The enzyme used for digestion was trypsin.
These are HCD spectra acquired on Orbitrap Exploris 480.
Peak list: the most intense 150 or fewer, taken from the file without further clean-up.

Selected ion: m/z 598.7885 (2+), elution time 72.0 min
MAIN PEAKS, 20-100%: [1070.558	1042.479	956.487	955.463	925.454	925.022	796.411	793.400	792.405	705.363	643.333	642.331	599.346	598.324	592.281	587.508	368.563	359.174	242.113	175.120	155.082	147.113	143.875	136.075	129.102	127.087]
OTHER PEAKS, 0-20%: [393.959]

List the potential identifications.
GPSYSLSGSWR
Confidence in the match: 0.99
Runners-up: none

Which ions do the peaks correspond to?
a_2 (127.087) | imm Y (136.075) | b_2 (155.082) | y_1 (175.120) | b_3 (242.113) | y_5 (592.281) | y_6 (705.363) | y_7 (792.405) | y_8 (955.463) | y_9 (1042.479)

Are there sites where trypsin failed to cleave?
None present.

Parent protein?
Beta-mannosidase (Manba, Q8K2I4), residues 20 to 30.

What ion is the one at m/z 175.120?
Ion y_1 is the peak at m/z 175.120: the last residue (R), charge 1+.

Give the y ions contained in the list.
y1, y5, y6, y7, y8 and y9.